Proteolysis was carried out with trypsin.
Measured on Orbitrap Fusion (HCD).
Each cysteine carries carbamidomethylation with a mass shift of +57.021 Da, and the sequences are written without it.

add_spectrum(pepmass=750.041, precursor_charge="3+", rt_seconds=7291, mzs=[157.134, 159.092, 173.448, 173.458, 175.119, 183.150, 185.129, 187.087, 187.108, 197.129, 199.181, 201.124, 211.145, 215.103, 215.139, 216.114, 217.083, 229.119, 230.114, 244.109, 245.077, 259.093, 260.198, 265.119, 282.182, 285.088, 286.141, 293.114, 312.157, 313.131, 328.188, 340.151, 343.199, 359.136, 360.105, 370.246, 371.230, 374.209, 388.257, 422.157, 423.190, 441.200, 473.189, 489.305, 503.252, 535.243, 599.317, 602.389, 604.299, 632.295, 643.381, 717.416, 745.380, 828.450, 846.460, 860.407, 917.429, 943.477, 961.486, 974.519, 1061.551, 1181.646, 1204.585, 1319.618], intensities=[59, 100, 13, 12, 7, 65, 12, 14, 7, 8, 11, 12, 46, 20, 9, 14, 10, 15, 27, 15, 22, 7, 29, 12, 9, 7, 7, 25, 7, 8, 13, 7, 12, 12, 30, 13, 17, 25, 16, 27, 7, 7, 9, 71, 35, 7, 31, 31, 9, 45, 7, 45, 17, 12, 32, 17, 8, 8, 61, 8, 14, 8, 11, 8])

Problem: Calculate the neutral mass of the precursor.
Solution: Taking the proton mass 1.00728 off the m/z and then multiplying by 3 gives 2247.101 Da.

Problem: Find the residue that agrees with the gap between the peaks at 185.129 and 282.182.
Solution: Between the peaks lies a gap of 97.053, matching proline (P), for which the residue mass is 97.053.

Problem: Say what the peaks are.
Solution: 157.134 a2 | 159.092 imm(W) | 183.150 internal IP-CO | 185.129 b2 | 197.129 internal IT-H2O | 201.124 internal LD-CO | 211.145 internal IP | 215.139 internal IT | 216.114 internal GW-CO | 217.083 internal DE-CO | 229.119 internal LD | 230.114 internal TQ | 244.109 internal GW | 245.077 internal DE | 259.093 internal EE | 260.198 y2 | 265.119 internal YE-CO | 282.182 b3 | 286.141 internal LDG | 293.114 internal YE | 343.199 internal ITQ | 359.136 internal DGW | 360.105 internal DED | 370.246 y3-H2O | 371.230 y3-NH3 | 374.209 internal PIY | 388.257 y3 | 422.157 internal YEE | 473.189 internal DEDI | 489.305 y4 | 503.252 internal PIYE | 535.243 internal IYEE | 602.389 y5 | 632.295 internal PIYEE | 717.416 y6 | 745.380 internal PIYEEL | 828.450 y7-H2O | 846.460 y7 | 943.477 y8-H2O | 961.486 y8 | 1204.585 y10 | 1319.618 y11

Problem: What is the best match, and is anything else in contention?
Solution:
1. AIPIYEELDGWDEDITQIK, probability 0.99

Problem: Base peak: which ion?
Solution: The peak at m/z 159.092 comes from imm(W), that is, the immonium ion of tryptophan.